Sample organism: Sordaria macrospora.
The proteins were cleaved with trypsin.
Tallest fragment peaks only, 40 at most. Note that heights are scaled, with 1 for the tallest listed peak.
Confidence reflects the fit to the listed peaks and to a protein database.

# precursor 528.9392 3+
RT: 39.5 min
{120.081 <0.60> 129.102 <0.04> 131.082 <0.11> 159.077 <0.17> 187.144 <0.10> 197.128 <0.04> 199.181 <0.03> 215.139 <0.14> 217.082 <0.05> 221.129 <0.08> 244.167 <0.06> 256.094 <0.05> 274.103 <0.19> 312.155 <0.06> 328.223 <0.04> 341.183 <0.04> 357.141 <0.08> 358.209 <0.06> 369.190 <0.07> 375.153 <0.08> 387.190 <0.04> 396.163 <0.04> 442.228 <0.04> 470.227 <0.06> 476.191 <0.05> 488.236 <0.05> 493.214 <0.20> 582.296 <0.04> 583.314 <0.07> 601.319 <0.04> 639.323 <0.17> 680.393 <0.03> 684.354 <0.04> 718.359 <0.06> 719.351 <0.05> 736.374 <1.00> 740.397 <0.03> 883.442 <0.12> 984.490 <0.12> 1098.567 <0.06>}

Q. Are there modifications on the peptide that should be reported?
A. No reportable modification.

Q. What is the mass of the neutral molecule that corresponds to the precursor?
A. 1583.796 Da = 3 × (m/z − 1.00728).

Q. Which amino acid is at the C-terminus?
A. Lysine (K).

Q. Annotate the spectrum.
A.
244.167,y2
358.209,y3
582.296,y5
639.323,y6
736.374,y7
883.442,y8
442.228,y8^2
984.490,y9
159.077,b2
274.103,b3
375.153,b4
488.236,b5
601.319,b6
129.102,y1-H2O
341.183,y3-NH3
718.359,y7-H2O
719.351,y7-NH3
256.094,b3-H2O
357.141,b4-H2O
470.227,b5-H2O
583.314,b6-H2O
684.354,b7-H2O
131.082,a2
187.144,int(TL-CO)
197.128,int(TL-H2O)
215.139,int(TL)
217.082,int(DT)
328.223,int(TLL)
387.190,int(GDTL)
396.163,int(GSHN)
493.214,int(PGSHN)
120.081,imm F

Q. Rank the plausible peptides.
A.
1. TGDTLLTFPGSHNPK - almost certain

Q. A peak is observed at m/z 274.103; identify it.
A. The peak at m/z 274.103 is b3: the first 3 residues (TGD), charge 1+.